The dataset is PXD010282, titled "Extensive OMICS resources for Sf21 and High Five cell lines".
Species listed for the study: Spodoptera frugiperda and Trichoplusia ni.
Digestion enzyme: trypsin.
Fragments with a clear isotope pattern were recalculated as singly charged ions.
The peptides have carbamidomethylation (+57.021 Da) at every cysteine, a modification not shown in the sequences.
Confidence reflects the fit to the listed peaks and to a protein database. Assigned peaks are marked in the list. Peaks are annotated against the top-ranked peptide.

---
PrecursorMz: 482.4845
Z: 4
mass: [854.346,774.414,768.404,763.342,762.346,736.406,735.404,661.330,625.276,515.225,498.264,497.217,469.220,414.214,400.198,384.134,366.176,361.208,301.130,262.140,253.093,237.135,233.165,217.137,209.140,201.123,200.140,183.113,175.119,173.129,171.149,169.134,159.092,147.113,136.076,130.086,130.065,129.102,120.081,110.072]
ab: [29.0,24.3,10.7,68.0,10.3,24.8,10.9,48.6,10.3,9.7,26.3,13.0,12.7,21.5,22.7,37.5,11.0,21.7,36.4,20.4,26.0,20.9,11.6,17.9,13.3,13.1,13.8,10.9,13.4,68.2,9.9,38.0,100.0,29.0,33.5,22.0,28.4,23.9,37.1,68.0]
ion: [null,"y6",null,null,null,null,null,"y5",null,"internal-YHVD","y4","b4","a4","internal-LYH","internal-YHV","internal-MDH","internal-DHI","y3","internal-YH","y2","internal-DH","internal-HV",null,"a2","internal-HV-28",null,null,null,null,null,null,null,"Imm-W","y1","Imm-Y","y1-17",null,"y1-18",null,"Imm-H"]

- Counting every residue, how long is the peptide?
  15 residues.

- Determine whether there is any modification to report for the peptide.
  No, none.

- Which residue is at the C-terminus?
  Lysine (K).

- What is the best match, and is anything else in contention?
  IMDHIQNDWLYHVDK
How sure: high, 99%